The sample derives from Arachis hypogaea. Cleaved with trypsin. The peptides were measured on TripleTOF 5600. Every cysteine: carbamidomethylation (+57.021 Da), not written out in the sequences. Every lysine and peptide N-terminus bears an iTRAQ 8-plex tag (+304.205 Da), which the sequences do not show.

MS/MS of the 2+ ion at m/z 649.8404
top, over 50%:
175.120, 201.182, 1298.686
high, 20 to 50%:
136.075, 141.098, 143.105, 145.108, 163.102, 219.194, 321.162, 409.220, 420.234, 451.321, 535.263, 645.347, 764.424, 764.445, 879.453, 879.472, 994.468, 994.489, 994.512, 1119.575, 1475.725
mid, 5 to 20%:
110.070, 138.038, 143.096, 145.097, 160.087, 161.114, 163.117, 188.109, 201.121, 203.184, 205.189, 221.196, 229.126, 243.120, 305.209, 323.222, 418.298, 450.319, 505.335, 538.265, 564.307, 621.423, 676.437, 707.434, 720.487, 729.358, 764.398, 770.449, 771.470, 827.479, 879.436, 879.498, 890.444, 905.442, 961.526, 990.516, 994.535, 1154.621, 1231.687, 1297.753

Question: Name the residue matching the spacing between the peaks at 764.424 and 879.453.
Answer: The separation is 115.029, consistent with aspartate (D) at residue mass 115.027.

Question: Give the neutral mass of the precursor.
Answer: Result 1297.666 Da; calc: (m/z − 1.00728) × 2.

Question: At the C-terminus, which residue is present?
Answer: That is arginine (R).

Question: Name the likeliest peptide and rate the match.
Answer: N[+0.9840]DILEAYR
Chance of being right: 99%

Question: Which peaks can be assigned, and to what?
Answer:
imm Y	136.075
y1	175.120
y2-NH3	321.162
y3	409.220
b1	420.234
b2	535.263
y4	538.265
y6	764.424
y7	879.453
b6	961.526
prec	1298.686

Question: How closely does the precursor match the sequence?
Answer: A theoretical m/z of 649.8483 puts the error at -12.2 ppm.

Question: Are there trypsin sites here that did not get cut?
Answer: Missed cleavages: none.